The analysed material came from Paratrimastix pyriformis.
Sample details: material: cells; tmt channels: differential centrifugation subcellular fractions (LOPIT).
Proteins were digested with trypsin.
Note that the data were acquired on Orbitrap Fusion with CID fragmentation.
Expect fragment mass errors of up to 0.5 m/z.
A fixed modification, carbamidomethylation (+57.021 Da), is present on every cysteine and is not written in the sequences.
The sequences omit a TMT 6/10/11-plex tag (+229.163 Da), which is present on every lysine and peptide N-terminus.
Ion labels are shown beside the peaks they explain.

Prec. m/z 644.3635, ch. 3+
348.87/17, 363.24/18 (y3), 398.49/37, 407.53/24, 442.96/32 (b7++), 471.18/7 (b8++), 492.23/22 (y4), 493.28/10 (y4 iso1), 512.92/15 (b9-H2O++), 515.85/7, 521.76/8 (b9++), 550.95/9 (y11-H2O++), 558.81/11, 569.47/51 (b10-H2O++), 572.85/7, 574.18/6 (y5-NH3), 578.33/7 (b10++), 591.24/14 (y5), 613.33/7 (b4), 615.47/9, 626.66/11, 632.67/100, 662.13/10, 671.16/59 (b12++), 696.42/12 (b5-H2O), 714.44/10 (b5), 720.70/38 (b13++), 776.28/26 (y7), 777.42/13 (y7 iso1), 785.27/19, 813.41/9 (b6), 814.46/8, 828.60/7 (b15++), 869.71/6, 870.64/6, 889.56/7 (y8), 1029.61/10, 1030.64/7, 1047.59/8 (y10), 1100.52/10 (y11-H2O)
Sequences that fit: {"LAAQTVAGTLNAVESTR": "99%"}
Modified residues: only the fixed ones
Chemical formula: C79[13C]4H144N23[15N]O28
Calculated monoisotopic mass: 1930.0686 Da
Error: +0.0 ppm
Share of listed intensity explained: 58%
From protein: Heparan-alpha-glucosaminide N-acetyltransferase (PAPYR_8282, A0ABQ8UAY2)
Location: 163-179
Protein's organism: Paratrimastix pyriformis
Residues the ladder does not order: L1-Q4, N11-A12, T16-R17